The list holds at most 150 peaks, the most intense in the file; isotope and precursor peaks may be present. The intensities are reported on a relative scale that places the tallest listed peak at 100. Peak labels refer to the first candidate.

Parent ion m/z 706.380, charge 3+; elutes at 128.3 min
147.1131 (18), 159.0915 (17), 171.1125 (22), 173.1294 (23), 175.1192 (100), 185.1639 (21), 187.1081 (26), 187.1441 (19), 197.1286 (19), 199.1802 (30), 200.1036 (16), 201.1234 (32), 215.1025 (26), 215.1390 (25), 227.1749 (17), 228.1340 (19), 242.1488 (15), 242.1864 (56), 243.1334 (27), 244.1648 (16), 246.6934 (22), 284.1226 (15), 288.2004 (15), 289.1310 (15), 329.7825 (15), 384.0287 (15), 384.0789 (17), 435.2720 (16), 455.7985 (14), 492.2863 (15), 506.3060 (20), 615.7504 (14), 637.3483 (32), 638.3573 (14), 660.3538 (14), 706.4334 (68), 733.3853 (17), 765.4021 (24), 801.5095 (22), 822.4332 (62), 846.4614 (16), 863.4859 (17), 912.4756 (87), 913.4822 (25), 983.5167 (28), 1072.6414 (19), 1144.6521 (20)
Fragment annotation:
175.1192: y1
288.2004: y2
435.2720: y3
506.3060: y4
637.3483: y5
765.4021: y6
912.4756: y7
983.5167: y8
822.4332: b8
242.1488: internal AVA
284.1226: internal PDA
638.3573: y5 13C
913.4822: y7 13C
ID: [Gln->pyro-Glu]-QKLSPDAVAQLAFQMAFLR [near certain, 99%]
Elemental formula: C97H153N25O26S
Protein match: Carnitine O-palmitoyltransferase 2, mitochondrial (CPT2, P23786)
Residues: 459-477
Protein's organism: Homo sapiens
Residues whose order the peaks leave open: Q1-V8, A9-L11

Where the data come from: Sampled organism(s): Homo sapiens. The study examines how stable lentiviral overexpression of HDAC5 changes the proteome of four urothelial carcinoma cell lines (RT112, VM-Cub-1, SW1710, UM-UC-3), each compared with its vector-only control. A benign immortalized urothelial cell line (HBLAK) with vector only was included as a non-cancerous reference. Cells lysed in urea/thiourea/CHAPS buffer, proteins stacked in acrylamide gel, in-gel trypsin digestion; label-free LC-MS on Ultimate 3000 RSLC with 2 h gradient and Q Exactive Plus, data-dependent top10; MaxQuant LFQ. Sample details: strain: VM-CUB-1; material: cultured cells; genotype: empty vector control; health: urothelial carcinoma; medium: DMEM GlutaMAX with 10% fetal calf serum. The sample was digested using trypsin. Dissociation method: HCD.